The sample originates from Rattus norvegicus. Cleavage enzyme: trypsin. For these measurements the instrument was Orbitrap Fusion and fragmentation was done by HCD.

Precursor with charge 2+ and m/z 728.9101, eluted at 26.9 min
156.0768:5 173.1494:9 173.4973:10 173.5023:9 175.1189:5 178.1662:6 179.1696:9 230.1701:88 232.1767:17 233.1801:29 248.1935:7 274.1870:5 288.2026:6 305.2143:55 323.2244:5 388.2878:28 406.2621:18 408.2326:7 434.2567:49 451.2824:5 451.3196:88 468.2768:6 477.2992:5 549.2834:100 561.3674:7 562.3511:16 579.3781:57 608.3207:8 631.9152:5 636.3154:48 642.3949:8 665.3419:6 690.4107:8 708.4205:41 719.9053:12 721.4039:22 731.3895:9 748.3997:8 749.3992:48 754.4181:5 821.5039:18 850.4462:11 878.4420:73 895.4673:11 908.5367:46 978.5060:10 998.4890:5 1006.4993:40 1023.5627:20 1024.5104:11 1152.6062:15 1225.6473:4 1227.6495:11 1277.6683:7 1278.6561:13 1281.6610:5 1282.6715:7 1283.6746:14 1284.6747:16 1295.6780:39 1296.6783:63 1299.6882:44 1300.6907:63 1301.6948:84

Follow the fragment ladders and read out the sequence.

Neutral mass 1455.806 Da (precursor m/z 728.9101, 2+).

y series from the C-terminal end, starting value H2O + H+ (19.018):
y1 451.3196: +432.3018 = K(+304.21)
y2 579.3781: +128.0585 = Q
y3 708.4205: +129.0424 = E
y4 821.5039: +113.0834 = L/I
y5 908.5367: +87.0328 = S
y6 1023.5627: +115.0260 = D
Spacing between the final y ion and MH+: 433.25 = E with the terminal +304.21

b ladder as read from the N-terminus, with a proton (1.007) as the base:
b1 434.2567: +433.2494 = E with the terminal +304.21
b2 549.2834: +115.0267 = D
b3 636.3154: +87.0320 = S
b4 749.3992: +113.0838 = L/I
b5 878.4420: +129.0428 = E
b6 1006.4993: +128.0573 = Q
Difference between MH+ less water and the last b ion: 432.30 = K(+304.21)

The matched peptide reads (tmtpro)-EDSLEQK(tmtpro) and has a calculated mass of 1455.807 Da. Telling L from I takes more than these masses.

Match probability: 0.99
Matched peaks:
m/z 549.2834: b2
m/z 451.3196: y1
m/z 878.4420: b5
m/z 579.3781: y2
m/z 305.2143: cleaved tag
m/z 434.2567: b1
m/z 749.3992: b4
m/z 636.3154: b3
m/z 908.5367: y5
m/z 708.4205: y3
m/z 1006.4993: b6
m/z 721.4039: a4
m/z 1023.5627: y6
m/z 406.2621: a1
m/z 821.5039: y4
m/z 562.3511: y2-17
m/z 719.9053: prec-18(2+)
m/z 850.4462: a5
m/z 978.5060: a6
m/z 731.3895: b4-18
m/z 690.4107: y3-18
m/z 608.3207: a3
m/z 561.3674: y2-18